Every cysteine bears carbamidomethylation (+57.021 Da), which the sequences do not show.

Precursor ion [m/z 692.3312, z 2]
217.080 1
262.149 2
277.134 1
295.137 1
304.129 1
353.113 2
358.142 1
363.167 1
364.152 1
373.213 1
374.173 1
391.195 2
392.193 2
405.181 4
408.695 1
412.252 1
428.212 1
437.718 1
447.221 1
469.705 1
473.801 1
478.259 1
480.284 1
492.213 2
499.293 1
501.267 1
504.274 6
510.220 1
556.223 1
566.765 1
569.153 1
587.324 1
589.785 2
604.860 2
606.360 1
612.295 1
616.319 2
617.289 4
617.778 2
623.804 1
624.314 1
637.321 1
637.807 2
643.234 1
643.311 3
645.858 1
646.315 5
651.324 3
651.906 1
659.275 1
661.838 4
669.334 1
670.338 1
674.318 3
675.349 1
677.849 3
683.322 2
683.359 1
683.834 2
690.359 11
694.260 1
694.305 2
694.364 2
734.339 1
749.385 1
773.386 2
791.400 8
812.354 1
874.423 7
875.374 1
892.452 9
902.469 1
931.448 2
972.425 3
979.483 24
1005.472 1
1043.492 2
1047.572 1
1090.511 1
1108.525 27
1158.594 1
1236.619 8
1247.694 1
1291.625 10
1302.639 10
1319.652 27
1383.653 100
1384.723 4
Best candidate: M(ox)KESTTWLESR (0.99)
Modifications: oxidation on M1
Calculated mass: 1382.6500 Da
Precursor error: -1.6 ppm
Explained intensity: 57%
Bond coverage: 9 of 10
Protein: Alpha-2-macroglobulin isoform X1 (LOC106612536, A0ABM3FAW8)
Neutral mass: 1382.648 Da
Ions assigned:
m/z 262.149: y2+
m/z 374.173: y3-NH3+
m/z 391.195: y3+
m/z 405.181: b3+
m/z 428.212: b4-CH4SO+
m/z 437.718: y7-H2O++
m/z 492.213: b4+
m/z 504.274: y4+
m/z 683.322: precursor-H2O++
m/z 690.359: y5+
m/z 694.305: b6+
m/z 773.386: y6-H2O+
m/z 791.400: y6+
m/z 892.452: y7+
m/z 979.483: y8+
m/z 1090.511: y9-H2O+
m/z 1108.525: y9+
m/z 1236.619: y10+
m/z 1383.653: precursor+

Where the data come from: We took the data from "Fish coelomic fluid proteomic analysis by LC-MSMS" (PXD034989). Enzyme: trypsin. The instrument used was timsTOF Pro.